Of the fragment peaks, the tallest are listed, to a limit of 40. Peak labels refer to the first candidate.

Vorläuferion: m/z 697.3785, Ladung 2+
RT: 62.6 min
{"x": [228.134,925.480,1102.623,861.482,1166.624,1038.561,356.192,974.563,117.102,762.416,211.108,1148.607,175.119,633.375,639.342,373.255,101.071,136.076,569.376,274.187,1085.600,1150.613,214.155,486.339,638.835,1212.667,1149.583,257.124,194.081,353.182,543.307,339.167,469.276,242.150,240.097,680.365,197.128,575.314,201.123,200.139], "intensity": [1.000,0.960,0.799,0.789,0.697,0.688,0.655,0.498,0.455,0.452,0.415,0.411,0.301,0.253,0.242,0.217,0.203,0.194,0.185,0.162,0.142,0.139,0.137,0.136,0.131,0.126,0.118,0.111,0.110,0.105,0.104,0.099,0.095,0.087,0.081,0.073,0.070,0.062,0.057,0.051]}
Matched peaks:
ion	m/z
y1 +R	175.119
y2 +V	274.187
y3 +V	373.255
y4 +I	486.339
y5 +M[Oxidation]	633.375
y6 +E	762.416
y7 +Y	925.480
y8 +L	1038.561
y9 +Q	1166.624
b2 +VQ	228.134
b3 +Q	356.192
b4 +L	469.276
y5-CH4SO	569.376
y7-CH4SO	861.482
y8-CH4SO	974.563
y9-CH4SO	1102.623
y9-H2O	1148.607
y10-H2O^2	638.835
b2-NH3	211.108
b3-NH3	339.167
a2	200.139
int(QL-CO)	214.155
int(QL)	242.150
int(QQ)	257.124
imm. Q	101.071
imm. Y	136.076
Suggested sequence: VQQLYEM[Oxidation]IVVR, probability 0.99
Modified residues: oxidation on M7
Error: -0.8 ppm
From protein: Dynein axonemal heavy chain 7 (Dhc36C, A0A6H2EJG3)
Taxon: Drosophila melanogaster
Neutral mass: 1392.742 Da
Order not shown by the fragments: V1-Q2

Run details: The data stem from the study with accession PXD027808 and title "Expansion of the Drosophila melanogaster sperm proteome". Species: Drosophila melanogaster. Conditions of this sample: strain: w1118; material: sperm from seminal vesicles; time: 7 days old; medium: cornmeal medium. The digesting enzyme was trypsin. The mass spectrometer was Q Exactive.